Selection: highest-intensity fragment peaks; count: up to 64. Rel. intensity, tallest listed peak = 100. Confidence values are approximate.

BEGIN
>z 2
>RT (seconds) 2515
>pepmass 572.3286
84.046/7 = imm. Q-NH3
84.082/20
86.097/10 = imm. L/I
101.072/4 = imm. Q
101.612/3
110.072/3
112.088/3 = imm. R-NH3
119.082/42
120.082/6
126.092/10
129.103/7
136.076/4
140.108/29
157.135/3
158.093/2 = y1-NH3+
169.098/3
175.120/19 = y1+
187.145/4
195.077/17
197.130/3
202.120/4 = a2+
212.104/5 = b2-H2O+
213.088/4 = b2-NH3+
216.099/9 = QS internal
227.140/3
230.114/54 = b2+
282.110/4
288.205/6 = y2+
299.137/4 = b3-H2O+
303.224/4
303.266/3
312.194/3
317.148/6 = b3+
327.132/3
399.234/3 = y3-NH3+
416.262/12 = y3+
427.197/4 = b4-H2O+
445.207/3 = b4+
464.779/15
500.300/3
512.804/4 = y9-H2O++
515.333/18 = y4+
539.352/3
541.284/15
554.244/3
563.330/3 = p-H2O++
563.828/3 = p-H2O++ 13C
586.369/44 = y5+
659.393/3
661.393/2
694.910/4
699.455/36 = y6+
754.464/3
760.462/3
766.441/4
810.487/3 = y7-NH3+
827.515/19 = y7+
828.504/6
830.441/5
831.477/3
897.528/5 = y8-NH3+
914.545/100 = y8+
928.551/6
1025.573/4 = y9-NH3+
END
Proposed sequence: TQSQLAVQIR
Certainty: 99%
Also possible: none found
Elemental formula: C48H86N16O16 | Calculated monoisotopic mass: 1142.6408 Da | Explained intensity: 61% | Backbone bonds with an ion: 8 of 9 | Organism: Homo sapiens | Order taken from the database: T1-Q2

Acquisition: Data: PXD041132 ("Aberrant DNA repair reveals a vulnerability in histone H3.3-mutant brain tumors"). Taxonomy: Homo sapiens. Recorded for this sample: strain: U2OS; material: cells (histone gel bands from total extract). Digestion was done with trypsin. Spectra from Q Exactive HF, fragmentation method HCD.